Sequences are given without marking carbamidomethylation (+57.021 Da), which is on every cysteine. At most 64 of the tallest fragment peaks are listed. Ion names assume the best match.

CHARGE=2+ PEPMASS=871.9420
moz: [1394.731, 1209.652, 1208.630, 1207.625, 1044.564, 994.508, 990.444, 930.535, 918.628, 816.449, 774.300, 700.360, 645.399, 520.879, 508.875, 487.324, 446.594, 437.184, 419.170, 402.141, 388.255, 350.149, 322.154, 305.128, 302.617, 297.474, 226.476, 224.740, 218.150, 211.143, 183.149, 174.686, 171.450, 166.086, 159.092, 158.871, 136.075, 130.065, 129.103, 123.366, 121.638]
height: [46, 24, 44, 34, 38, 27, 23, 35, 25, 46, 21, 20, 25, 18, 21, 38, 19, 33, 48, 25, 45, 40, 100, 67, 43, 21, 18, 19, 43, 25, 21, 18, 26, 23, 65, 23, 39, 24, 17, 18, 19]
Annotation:
- 218.150: y2 +AK
- 388.255: y4 +GL
- 487.324: y5 +V
- 645.399: y7 +SA
- 816.449: y9 +GN
- 1044.564: y11 +DL
- 1207.625: y12 +Y
- 350.149: b2 +WY
- 437.184: b3 +S
- 129.103: y1-H2O
- 419.170: b3-H2O
- 322.154: a2
- 136.075: imm Y
- 159.092: imm W
- 1208.630: y12 isotope
ID: WYSVYDLGNSAVGLAK, high, 99%
PTMs: none; Chemical formula: C81H119N19O24; Bonds covered: 9 of 15; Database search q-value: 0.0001; Source protein: saccharopepsin (ASPBRDRAFT_203769, A0A1L9UWL2); Location: 381-396; Observed mass: 1741.869 Da; Order taken from the database: W1-Y2, D6-L7, G8-N9, S10-A11, G13-L14, A15-K16

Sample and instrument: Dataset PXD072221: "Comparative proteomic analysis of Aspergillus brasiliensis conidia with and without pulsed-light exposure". Material from Aspergillus brasiliensis CBS 101740 was analysed. Sample details: strain: CBS 101740; material: conidia; treatment: untreated control; dose: 0 J/cm2. Proteins were proteolysed with trypsin. The data come from Q Exactive HF.